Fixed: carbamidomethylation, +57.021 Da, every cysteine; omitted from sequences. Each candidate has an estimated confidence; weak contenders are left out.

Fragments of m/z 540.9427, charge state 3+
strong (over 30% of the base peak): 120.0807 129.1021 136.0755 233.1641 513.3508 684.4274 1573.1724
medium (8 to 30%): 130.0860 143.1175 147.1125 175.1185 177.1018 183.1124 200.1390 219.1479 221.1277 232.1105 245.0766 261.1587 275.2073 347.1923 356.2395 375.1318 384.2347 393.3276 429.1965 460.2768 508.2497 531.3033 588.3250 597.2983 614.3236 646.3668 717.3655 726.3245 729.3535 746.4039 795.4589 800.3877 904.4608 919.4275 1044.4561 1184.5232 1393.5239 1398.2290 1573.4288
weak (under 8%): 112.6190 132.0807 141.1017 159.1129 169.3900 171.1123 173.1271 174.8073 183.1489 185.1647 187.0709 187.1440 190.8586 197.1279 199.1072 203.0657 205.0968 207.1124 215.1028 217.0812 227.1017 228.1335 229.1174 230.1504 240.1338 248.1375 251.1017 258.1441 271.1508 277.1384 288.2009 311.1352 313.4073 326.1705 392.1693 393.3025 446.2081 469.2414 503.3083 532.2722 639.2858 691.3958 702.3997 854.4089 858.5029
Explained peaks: 120.0807 [imm(F)]; 129.1021 [y1-18]; 130.0860 [y1-17]; 147.1125 [y1]; 258.1441 [y2-18]; 271.1508 [b2]; 347.1923 [y3]; 356.2395 [a3]; 384.2347 [b3]; 460.2768 [y4]; 503.3083 [a4]; 508.2497 [y9-18^2+]; 531.3033 [b4]; 588.3250 [b5]; 702.3997 [y6]; 717.3655 [b6]; 729.3535 [b13-17^2+]; 904.4608 [y8]; 919.4275 [b8]
Proposed peptide: RNIFGESDELIAEK, probability 99%
Mods: none
Mass error: -5.7 ppm
Intensity explained: 30%
Neutral mass: 1619.806 Da
Order not fixed by the main ion series: R1-N2, S7-D8, E9-L10, A12-E13

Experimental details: organism=Schistosoma mansoni. Experimental condition: material: esophageal fragment of adult worm; time: adult, 45 days after mouse infection. Proteins were subjected to digestion with trypsin. Run on Q Exactive HF.